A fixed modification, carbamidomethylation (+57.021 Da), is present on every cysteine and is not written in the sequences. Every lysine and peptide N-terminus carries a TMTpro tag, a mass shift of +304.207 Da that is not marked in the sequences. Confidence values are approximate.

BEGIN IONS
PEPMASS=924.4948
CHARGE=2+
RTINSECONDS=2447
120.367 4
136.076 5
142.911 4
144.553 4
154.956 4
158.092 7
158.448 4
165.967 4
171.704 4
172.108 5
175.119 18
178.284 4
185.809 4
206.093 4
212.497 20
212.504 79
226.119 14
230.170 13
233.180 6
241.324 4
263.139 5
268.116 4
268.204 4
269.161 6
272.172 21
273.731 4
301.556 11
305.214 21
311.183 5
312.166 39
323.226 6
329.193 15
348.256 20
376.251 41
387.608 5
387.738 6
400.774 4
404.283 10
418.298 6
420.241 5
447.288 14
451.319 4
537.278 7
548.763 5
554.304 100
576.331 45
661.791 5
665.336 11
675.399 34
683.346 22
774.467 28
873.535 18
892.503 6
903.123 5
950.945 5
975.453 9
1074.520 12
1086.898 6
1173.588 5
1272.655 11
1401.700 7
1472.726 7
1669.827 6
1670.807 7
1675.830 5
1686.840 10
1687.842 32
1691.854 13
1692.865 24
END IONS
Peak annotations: 175.12 -> y1 +R, 329.19 -> y3 +PG, 554.30 -> y5 +PQ, 683.35 -> y6 +E, 975.45 -> y8 +YE, 1074.52 -> y9 +V, 1173.59 -> y10 +V, 1272.66 -> y11 +V, 1401.70 -> y12 +E, 1472.73 -> y13 +A, 376.25 -> b1 +A, 447.29 -> b2 +A, 576.33 -> b3 +E, 675.40 -> b4 +V, 774.47 -> b5 +V, 873.54 -> b6 +V, 158.09 -> y1-NH3, 311.18 -> y3-H2O, 312.17 -> y3-NH3, 537.28 -> y5-NH3, 665.34 -> y6-H2O, 348.26 -> a1, 226.12 -> int(PQ), 263.14 -> int(VY), 136.08 -> imm. Y, 305.21 -> whole tag
Peptide candidates:
* AAEVVVYEEPQPGR	confident
Modified residues: only the fixed ones
Molecular formula: C76[13C]7H131N19[15N]2O26
Residues the ladder does not order: Y7-E8, P10-Q11, P12-G13

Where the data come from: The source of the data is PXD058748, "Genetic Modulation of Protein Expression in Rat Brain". Organism of origin: Rattus norvegicus. Recorded for this sample: material: whole brain. Proteolysis was carried out with trypsin. The spectra come from Orbitrap Fusion, and fragmentation was by HCD.